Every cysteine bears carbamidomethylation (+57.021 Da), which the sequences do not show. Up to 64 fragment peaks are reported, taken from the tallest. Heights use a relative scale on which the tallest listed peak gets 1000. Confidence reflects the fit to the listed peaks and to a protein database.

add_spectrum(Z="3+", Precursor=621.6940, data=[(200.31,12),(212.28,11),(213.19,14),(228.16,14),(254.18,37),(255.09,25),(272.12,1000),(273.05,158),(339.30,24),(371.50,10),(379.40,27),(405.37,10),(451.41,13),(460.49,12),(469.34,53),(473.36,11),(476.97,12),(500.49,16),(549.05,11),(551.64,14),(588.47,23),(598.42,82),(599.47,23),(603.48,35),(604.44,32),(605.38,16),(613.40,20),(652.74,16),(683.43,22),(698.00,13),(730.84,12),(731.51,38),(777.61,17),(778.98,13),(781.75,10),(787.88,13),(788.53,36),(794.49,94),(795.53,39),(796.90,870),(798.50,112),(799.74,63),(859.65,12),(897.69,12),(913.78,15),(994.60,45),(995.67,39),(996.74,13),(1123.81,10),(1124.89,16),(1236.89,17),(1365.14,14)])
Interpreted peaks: 272.12 is y2+; 731.51 is y7+; 469.34 is b4+; 598.42 is b5+; 794.49 is b7+; 796.90 is b15++; 254.18 is y2-H2O+; 339.30 is b3-NH3+; 599.47 is b5+ isotope; 795.53 is b7+ isotope
Match: NIKLEPVPLKGSSLDPR
Confidence: very strong
Runners-up: -
Formula: C83H143N23O25 | Share of listed intensity explained: 69% | Protein match: Protein flightless-1 homolog (Flii, Q9JJ28) | Residues: 629-645 | Taxon: Mus musculus | Neutral mass: 1862.060 Da | Order not shown by the fragments: N1-L4, P6-V7, P8-K10, G11-D15, P16-R17

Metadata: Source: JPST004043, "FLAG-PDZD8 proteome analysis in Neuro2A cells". The sample is from Mus musculus. The study identifies proteins that bind PDZD8 in mouse Neuro2A cells. FLAG-PDZD8 complexes were purified with anti-FLAG antibody from cells stably expressing FLAG-PDZD8 or a control vector, and peptides found in the control were subtracted from those in the FLAG-PDZD8 pull-down. The sample: strain: Neuro2A; material: anti-FLAG immunoprecipitate from whole cell extract; extract: anti-FLAG affinity purification, SDS-PAGE. Digestion: trypsin. Instrument | LTQ Orbitrap. Fragment m/z values are accurate only to about 0.5.